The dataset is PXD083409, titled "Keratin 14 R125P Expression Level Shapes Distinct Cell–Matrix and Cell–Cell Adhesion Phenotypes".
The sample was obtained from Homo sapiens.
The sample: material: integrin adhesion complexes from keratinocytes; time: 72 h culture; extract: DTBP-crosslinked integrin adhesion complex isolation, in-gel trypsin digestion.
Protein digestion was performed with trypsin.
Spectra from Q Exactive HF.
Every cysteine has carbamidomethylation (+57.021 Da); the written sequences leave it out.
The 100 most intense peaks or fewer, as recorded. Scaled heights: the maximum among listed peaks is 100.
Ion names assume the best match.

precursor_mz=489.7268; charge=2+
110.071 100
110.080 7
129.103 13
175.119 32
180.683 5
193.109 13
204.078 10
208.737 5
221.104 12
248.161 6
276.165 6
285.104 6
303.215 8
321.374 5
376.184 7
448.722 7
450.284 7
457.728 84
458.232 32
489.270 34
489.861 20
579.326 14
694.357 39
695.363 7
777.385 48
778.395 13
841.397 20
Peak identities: y1 +R (175.12), y2 +K (303.22), y3 +F (450.28), y4 +E (579.33), y5 +D (694.36), y6 +M[+15.9949] (841.40), b2 +HM[+15.9949] (285.10), b2-CH4SO (221.10), parent-CH4SO++ (457.73), immonium H (110.07), parent-CH4SO++ isotope (458.23), y5 isotope (695.36)
Shortlist:
1. HM[+15.9949]DEFKR - 99%
Share of listed intensity explained: 64% | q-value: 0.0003 | Source protein: Laminin subunit gamma-2 (LAMC2, Q13753) | Protein positions: 888-894 | Taxon: Homo sapiens